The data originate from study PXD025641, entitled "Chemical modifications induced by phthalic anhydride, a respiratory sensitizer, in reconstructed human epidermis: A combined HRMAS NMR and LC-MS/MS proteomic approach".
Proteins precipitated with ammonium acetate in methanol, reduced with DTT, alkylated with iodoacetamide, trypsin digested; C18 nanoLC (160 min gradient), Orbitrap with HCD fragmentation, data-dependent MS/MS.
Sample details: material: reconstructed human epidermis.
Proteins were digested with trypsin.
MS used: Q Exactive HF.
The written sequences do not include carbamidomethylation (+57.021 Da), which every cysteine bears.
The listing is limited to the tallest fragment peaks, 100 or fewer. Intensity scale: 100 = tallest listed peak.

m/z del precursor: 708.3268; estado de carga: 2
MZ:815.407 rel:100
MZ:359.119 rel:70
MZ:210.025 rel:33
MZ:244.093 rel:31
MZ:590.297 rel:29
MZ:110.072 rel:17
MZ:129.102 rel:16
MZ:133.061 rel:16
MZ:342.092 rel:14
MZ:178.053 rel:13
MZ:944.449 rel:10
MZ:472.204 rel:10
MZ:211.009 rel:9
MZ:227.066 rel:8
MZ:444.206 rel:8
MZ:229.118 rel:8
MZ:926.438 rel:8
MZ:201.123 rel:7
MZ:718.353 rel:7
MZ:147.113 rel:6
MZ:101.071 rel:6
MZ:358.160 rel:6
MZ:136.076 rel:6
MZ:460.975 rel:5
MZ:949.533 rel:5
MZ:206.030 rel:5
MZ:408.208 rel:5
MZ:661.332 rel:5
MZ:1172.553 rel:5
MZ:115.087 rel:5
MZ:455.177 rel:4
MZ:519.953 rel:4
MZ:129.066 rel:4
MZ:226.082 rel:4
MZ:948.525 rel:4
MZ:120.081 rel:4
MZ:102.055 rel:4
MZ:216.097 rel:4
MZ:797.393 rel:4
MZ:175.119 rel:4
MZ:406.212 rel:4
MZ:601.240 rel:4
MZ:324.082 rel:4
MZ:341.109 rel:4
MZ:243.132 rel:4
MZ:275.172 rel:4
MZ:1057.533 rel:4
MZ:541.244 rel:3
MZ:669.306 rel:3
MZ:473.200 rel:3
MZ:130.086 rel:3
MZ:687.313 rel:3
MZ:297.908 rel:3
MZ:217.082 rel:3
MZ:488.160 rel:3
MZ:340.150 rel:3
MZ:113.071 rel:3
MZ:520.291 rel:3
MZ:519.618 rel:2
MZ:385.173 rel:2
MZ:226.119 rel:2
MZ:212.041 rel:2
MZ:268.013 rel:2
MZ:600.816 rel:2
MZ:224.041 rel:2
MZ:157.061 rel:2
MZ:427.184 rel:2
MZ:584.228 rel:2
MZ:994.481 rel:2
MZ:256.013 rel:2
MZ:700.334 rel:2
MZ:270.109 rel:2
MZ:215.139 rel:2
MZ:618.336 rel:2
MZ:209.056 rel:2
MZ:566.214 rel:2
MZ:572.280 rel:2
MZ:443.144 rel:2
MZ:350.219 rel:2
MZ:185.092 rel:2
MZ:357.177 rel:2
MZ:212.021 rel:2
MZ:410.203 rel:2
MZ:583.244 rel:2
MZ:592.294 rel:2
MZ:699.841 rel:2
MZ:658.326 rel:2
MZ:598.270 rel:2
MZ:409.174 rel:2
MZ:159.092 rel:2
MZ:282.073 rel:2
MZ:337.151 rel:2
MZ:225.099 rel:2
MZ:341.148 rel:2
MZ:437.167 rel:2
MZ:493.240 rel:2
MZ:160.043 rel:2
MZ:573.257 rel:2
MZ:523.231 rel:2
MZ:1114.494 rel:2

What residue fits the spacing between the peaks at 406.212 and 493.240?
The observed gap, 87.028, agrees with the residue mass of serine (S), 87.032.

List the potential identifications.
DQDLEPGAPSMGAK
Estimated probability: 0.99

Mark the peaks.
147.11 -> y1 | 275.17 -> y3 | 406.21 -> y4 | 493.24 -> y5 | 590.30 -> y6 | 661.33 -> y7 | 718.35 -> y8 | 815.41 -> y9 | 408.21 -> y9++ | 944.45 -> y10 | 1057.53 -> y11 | 1172.55 -> y12 | 244.09 -> b2 | 359.12 -> b3 | 472.20 -> b4 | 601.24 -> b5 | 129.10 -> y1-H2O | 130.09 -> y1-NH3 | 201.12 -> y2-NH3 | 572.28 -> y6-H2O | 797.39 -> y9-H2O | 926.44 -> y10-H2O | 226.08 -> b2-H2O | 227.07 -> b2-NH3 | 341.11 -> b3-H2O | 342.09 -> b3-NH3 | 455.18 -> b4-NH3 | 216.10 -> a2 | 444.21 -> a4 | 129.07 -> int(GA) | 185.09 -> int(PS) | 215.14 -> int(LE-CO) | 226.12 -> int(PGA) | 229.12 -> int(DL) | 243.13 -> int(LE) | 340.15 -> int(DLE-H2O) | 357.18 -> int(QDL) | 358.16 -> int(DLE) | 410.20 -> int(PGAPS) | 541.24 -> int(PGAPSM) | 101.07 -> Imm-Q | 102.06 -> Imm-E

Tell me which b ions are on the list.
b2, b3, b4 and b5.